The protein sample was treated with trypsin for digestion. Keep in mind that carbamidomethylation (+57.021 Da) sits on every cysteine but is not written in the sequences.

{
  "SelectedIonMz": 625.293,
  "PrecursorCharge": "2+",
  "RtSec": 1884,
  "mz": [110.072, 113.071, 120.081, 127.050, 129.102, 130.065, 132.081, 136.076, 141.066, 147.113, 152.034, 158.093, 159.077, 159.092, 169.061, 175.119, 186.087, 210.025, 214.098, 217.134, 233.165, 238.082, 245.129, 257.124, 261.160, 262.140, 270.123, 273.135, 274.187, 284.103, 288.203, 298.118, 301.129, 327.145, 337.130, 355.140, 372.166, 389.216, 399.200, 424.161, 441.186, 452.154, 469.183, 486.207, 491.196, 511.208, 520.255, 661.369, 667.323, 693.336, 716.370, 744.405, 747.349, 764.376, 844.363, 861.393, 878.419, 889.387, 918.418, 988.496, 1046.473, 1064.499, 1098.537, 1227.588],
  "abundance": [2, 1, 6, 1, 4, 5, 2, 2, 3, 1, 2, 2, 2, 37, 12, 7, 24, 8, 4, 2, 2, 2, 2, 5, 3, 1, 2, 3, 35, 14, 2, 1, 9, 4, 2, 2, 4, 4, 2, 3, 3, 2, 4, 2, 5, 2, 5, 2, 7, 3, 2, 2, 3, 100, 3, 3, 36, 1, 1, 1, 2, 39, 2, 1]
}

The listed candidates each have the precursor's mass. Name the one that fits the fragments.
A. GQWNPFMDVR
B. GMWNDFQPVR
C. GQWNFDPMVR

Final answer: A, GQWNPFMDVR. In terms of matched b and y ions, the counts are 11 for A, 2 for B and 8 for C.

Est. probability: 99%
Peak assignments: 120.081 immonium F | 158.093 a_2 | 159.092 immonium W | 169.061 b_2-NH3 | 175.119 y_1 | 186.087 b_2 | 217.134 PF-CO internal | 245.129 PF internal | 273.135 WN-CO internal | 274.187 y_2 | 301.129 WN internal | 355.140 b_3-NH3 | 372.166 b_3 | 389.216 y_3 | 469.183 b_4-NH3 | 486.207 b_4 | 491.196 PFMD internal | 520.255 y_4 | 667.323 y_5 | 747.349 y_6-NH3 | 764.376 y_6 | 861.393 y_7-NH3 | 878.419 y_7 | 1064.499 y_8